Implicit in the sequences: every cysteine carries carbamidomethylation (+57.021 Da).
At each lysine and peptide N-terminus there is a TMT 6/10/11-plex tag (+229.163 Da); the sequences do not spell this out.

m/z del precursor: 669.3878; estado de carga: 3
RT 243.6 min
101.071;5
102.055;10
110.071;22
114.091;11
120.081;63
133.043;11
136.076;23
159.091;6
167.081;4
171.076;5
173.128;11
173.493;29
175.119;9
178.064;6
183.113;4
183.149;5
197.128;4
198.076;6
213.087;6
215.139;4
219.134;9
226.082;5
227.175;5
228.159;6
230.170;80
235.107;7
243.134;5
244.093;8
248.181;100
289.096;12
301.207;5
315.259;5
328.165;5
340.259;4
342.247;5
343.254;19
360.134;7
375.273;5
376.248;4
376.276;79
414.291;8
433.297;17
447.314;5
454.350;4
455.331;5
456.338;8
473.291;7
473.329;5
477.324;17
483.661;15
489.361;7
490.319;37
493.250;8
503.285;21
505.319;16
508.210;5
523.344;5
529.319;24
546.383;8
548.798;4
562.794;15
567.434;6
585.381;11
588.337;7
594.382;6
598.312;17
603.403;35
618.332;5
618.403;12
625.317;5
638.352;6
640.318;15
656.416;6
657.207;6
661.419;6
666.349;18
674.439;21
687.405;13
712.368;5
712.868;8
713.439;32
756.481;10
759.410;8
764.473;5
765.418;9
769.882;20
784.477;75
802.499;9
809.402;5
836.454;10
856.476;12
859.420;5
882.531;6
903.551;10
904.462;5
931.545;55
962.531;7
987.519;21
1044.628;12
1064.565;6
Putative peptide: LLEAGAFICQALNK (confidence 0.99)
Modifications: only the fixed ones
Molecular formula: C85[13C]8H154N20[15N]2O24S
Theoretical neutral mass: 2005.1436 Da
Precursor mass error: -1.0 ppm
Matched intensity: 44%
Bonds covered: 13 of 13
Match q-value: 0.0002
Interpreted peaks:
376.276: y1
490.319: y2
603.403: y3
674.439: y4
802.499: y5
962.531: y6
343.254: b1
456.338: b2
585.381: b3
656.416: b4
713.439: b5
784.477: b6
931.545: b7
1044.628: b8
473.291: y2-NH3
315.259: a1
756.481: a6
903.551: a7
360.134: int. CQA
101.071: Imm-Q
102.055: Imm-E
120.081: Imm-F
133.043: Imm-C(cam)
230.170: whole tag

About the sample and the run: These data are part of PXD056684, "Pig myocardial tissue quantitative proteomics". Organism: Sus scrofa domesticus. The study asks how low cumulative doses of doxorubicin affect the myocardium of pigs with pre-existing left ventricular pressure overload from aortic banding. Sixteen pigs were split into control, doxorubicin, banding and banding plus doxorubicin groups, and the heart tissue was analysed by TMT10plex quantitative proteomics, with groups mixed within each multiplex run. Sample details: strain: Large White; material: myocardial tissue. For digestion, trypsin was used. Instrument: Orbitrap Fusion (fragmentation by HCD).